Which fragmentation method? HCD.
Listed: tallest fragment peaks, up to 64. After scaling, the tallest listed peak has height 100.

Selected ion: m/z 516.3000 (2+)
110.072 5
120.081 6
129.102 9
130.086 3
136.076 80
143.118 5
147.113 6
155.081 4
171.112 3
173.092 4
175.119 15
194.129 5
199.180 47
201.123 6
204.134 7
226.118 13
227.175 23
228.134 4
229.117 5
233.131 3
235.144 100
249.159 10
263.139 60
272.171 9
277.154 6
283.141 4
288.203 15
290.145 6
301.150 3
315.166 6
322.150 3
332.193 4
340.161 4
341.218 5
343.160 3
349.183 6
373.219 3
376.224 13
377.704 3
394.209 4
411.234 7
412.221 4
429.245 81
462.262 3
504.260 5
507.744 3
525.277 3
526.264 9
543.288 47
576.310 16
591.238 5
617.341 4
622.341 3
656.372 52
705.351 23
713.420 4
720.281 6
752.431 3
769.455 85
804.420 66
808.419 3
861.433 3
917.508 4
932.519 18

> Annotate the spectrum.
147.113  y1 +K
204.134  y2 +G
332.193  y3 +Q
429.245  y4 +P
543.288  y5 +N
656.372  y6 +I
769.455  y7 +L
932.519  y8 +Y
263.139  b2 +VY
376.224  b3 +L
129.102  y1-H2O
130.086  y1-NH3
315.166  y3-NH3
411.234  y4-H2O
412.221  y4-NH3
526.264  y5-NH3
752.431  y7-NH3
235.144  a2
199.180  internal-LI-CO
226.118  internal-PQ
227.175  internal-LI
228.134  internal-IN
249.159  internal-YL-CO
277.154  internal-YL
283.141  internal-PQG
340.161  internal-NPQ
341.218  internal-LIN
136.076  imm(Y)

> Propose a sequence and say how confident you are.
VYLINPQGK
Certainty: high